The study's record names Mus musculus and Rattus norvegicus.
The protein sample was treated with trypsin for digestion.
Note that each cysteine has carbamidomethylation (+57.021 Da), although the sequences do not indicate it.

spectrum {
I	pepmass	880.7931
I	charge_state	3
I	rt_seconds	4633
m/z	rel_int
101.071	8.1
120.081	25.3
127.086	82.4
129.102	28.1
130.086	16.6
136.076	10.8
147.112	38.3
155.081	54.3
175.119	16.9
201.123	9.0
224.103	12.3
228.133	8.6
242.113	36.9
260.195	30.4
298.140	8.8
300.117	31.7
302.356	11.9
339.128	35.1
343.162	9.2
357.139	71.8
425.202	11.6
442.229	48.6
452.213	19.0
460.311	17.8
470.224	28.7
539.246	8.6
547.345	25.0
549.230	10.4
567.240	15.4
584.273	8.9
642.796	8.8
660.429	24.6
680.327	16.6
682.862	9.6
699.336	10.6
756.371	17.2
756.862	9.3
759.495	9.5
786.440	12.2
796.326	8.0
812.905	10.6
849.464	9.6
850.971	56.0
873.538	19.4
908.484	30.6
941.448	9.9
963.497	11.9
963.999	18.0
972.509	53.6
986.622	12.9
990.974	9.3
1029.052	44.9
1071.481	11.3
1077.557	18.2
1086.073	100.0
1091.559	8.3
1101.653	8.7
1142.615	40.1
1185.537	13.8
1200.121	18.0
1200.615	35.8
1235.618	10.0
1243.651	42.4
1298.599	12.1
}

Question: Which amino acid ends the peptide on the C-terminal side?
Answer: Lysine, i.e. K.

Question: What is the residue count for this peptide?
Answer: Its length is 23 residues.

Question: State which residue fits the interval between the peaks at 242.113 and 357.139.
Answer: Subtraction gives 115.026, which matches the residue mass of aspartate (D) (115.027).

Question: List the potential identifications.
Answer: GPSDINLQDERWQDLNVISSLLK
How sure: confident

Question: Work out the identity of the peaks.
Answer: y1 (147.112); y2 (260.195); y4 (460.311); y5 (547.345); y6 (660.429); y7 (759.495); y8 (873.538); y9 (986.622); y10 (1101.653); y13²⁺ (786.440); y14²⁺ (850.971); y15²⁺ (908.484); y16²⁺ (972.509); y17²⁺ (1029.052); y18²⁺ (1086.073); y19²⁺ (1142.615); y20²⁺ (1200.121); y21²⁺ (1243.651); b2 (155.081); b3 (242.113); b4 (357.139); b5 (470.224); b6 (584.273); b16²⁺ (941.448); b17²⁺ (990.974); y1-H2O (129.102); y1-NH3 (130.086); y16-H2O²⁺ (963.497); y16-NH3²⁺ (963.999); y18-NH3²⁺ (1077.557); b3-H2O (224.103); b4-H2O (339.128); b5-H2O (452.213); b6-NH3 (567.240); b7-NH3 (680.327); a2 (127.086); a5 (442.229); internal IS (201.123); internal IN (228.133); internal PSD (300.117); internal DIN (343.162); Q immonium (101.071); y20²⁺+i (1200.615)

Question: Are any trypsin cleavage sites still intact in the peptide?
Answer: Missed cleavages: 1; C-terminal to R11.

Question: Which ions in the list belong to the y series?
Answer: y1, y2, y4, y5, y6, y7, y8, y9, y10, y13, y14, y15, y16, y17, y18, y19, y20 and y21.

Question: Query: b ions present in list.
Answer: b2, b3, b4, b5, b6, b16 and b17.

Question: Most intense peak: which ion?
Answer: The ion y18²⁺ accounts for m/z 1086.073: the last 18 residues (NLQDERWQDLNVISSLLK), charge 2+.